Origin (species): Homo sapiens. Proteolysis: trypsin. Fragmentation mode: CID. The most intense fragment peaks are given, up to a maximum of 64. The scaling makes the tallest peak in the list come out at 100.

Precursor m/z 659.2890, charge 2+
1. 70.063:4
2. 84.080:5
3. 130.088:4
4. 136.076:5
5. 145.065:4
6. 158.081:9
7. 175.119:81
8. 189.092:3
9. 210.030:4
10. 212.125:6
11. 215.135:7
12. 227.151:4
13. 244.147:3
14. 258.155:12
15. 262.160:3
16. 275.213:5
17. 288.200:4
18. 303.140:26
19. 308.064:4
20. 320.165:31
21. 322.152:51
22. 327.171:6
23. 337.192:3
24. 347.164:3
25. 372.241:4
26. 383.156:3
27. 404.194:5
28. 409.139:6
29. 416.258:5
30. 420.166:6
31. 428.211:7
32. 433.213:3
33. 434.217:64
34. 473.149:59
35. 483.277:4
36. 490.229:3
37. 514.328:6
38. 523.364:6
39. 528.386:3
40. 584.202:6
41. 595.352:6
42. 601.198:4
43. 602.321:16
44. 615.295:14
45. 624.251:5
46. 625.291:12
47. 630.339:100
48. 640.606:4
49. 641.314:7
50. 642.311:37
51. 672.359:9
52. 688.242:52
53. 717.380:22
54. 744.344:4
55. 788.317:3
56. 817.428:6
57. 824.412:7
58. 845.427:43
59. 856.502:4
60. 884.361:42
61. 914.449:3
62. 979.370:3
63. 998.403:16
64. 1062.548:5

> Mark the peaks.
| m/z | ion |
|---|---|
| 175.119 | y1 |
| 322.152 | y2 |
| 473.149 | y3 |
| 601.198 | y4 |
| 688.242 | y5 |
| 884.361 | y7 |
| 998.403 | y8 |
| 434.217 | b3 |
| 630.339 | b5 |
| 717.380 | b6 |
| 845.427 | b7 |
| 258.155 | y2-CH4SO |
| 303.140 | b2-NH3 |
| 817.428 | a7 |
| 70.063 | immonium P |
| 136.076 | immonium Y |

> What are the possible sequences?
YRNPVSQC(triox)M(ox)R
Assignment confidence: probable

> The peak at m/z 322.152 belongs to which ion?
The peak at m/z 322.152 belongs to y2, i.e. the last 2 residues (MR), charge 1+.

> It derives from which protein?
TAR DNA-binding protein 43 (TARDBP, Q13148), residues 43 to 52.